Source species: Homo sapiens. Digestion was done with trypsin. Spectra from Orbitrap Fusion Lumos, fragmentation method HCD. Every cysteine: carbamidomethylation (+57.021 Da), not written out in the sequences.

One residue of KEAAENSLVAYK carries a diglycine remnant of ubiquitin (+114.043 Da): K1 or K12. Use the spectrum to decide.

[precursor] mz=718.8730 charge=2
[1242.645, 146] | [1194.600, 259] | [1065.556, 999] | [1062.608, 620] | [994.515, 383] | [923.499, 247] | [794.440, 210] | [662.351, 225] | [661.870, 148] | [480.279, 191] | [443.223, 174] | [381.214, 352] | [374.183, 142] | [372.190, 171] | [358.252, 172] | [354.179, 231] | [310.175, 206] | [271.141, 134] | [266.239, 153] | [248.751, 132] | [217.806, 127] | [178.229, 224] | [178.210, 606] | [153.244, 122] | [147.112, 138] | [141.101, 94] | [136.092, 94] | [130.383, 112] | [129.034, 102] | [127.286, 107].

There is a fit between y3 at 381.214, y9 at 994.515 and y10 at 1065.556 and K1, and none between y3 at 381.214, y9 at 994.515 and y10 at 1065.556 and K12. The modified residue is K1: K(+114.04)EAAENSLVAYK.

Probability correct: 0.99
Fragment matches: y1 147.112 | y2 310.175 | b2-H2O 354.179 | b2 372.190 | y3 381.214 | b3 443.223 | y4 480.279 | y7 794.440 | y8 923.499 | y9 994.515 | y10 1065.556 | y11 1194.600